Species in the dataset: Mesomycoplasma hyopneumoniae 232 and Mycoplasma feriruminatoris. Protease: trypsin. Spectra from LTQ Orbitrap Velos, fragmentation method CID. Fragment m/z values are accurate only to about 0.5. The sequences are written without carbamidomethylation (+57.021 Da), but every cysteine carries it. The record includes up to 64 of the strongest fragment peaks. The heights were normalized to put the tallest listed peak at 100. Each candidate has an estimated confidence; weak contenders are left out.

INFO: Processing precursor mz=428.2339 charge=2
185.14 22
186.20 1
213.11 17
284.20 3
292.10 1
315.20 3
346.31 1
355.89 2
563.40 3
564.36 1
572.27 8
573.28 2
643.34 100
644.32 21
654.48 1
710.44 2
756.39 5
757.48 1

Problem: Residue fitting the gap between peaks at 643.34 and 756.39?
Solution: Spacing 113.05 -> leucine or isoleucine (L/I), residue mass 113.08.

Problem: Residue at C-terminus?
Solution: Lysine, symbol K.

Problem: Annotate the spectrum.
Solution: 572.27 -> y4 | 643.34 -> y5 +A | 756.39 -> y6 +I | 213.11 -> b2 +VI | 284.20 -> b3 +A | 185.14 -> a2 | 573.28 -> y4 M+1 | 644.32 -> y5 M+1 | 757.48 -> y6 M+1

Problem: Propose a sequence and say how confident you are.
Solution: VIAFYDK
P(correct): 98%